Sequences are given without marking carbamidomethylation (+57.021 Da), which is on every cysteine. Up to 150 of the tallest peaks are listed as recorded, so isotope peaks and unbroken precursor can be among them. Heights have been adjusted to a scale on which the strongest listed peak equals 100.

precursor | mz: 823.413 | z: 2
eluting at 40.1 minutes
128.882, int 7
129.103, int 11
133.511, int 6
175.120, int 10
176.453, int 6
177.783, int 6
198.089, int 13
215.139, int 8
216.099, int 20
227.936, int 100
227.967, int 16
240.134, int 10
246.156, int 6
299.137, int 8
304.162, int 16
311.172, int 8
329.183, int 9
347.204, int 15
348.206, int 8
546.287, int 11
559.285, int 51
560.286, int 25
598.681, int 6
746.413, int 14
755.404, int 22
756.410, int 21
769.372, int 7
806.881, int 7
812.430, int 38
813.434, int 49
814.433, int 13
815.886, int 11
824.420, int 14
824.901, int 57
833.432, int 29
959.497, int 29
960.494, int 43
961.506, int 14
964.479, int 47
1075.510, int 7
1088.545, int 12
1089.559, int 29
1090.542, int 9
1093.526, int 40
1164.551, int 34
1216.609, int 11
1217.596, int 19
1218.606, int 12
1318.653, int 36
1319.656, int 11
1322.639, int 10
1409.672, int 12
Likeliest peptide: NTLTQEFGPVPDTAR 0.99
Cleavages seen: 11 of 14
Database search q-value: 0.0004
Precursor neutral mass: 1644.811 Da
Fragment matches:
y1	175.120
y2	246.156
y3	347.204
y5	559.285
y7	755.404
y8	812.430
y9	959.497
y10	1088.545
y11	1216.609
b2	216.099
b3	329.183
b2-H2O	198.089
b3-H2O	311.172
y5 M+1	560.286
y7 M+1	756.410

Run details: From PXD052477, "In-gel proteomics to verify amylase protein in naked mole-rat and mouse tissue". Species listed for the study: Mus musculus and Heterocephalus glaber. The study asks how naked mole-rat hearts handle glycogen under anoxia and whether amylase protein is present in naked mole-rat and mouse organs. Heart, liver and brain homogenates from both species were separated by SDS-PAGE, and bands in the expected amylase size ranges were excised and analysed by proteomics to verify amylase. The sample: extract: in-gel tryptic digest. Peptides were generated by digestion with trypsin. Acquisition details: instrument Orbitrap Exploris 480, fragmentation HCD.